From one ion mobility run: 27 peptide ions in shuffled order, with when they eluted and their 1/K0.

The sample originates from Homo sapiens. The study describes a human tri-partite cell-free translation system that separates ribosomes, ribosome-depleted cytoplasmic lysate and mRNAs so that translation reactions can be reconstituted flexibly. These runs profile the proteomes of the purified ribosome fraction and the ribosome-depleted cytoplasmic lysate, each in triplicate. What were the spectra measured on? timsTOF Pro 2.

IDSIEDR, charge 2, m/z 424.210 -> 1/K0 0.754, RT 18.8 min
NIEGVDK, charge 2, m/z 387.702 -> 1/K0 0.719, RT 14.7 min
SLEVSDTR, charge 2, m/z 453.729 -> 1/K0 0.798, RT 20.1 min
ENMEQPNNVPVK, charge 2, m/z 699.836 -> 1/K0 0.948, RT 32.6 min
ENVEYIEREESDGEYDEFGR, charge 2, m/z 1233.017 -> 1/K0 1.234, RT 57.2 min
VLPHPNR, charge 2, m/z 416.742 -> 1/K0 0.776, RT 12.9 min
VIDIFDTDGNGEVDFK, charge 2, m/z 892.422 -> 1/K0 1.106, RT 88.7 min
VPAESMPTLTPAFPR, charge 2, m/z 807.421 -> 1/K0 1.060, RT 80.2 min
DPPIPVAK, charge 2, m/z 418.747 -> 1/K0 0.794, RT 43.1 min
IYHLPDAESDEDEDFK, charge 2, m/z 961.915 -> 1/K0 1.102, RT 54.8 min
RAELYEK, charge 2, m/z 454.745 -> 1/K0 0.814, RT 11.3 min
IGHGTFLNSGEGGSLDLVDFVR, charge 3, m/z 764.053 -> 1/K0 0.919, RT 94.1 min
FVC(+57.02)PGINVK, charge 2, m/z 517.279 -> 1/K0 0.854, RT 51.6 min
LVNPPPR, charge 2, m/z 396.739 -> 1/K0 0.734, RT 19.3 min
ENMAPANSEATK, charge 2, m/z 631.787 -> 1/K0 0.884, RT 15.1 min
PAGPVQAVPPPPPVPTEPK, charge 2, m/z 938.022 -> 1/K0 1.105, RT 68.9 min
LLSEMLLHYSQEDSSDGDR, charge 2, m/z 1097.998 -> 1/K0 1.231, RT 74.5 min
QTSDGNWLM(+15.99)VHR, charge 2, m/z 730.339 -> 1/K0 0.987, RT 41.9 min
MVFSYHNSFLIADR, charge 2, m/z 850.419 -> 1/K0 1.109, RT 75.6 min
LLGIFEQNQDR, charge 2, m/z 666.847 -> 1/K0 0.948, RT 70.3 min
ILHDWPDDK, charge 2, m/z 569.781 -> 1/K0 0.878, RT 34.7 min
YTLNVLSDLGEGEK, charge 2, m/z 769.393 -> 1/K0 1.038, RT 82.8 min
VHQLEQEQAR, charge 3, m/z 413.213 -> 1/K0 0.698, RT 10.4 min
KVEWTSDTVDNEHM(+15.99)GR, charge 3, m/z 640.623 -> 1/K0 0.897, RT 25.2 min
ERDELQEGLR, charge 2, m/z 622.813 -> 1/K0 0.897, RT 24.6 min
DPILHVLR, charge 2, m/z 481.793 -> 1/K0 0.828, RT 56.1 min
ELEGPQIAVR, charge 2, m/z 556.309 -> 1/K0 0.858, RT 50.5 min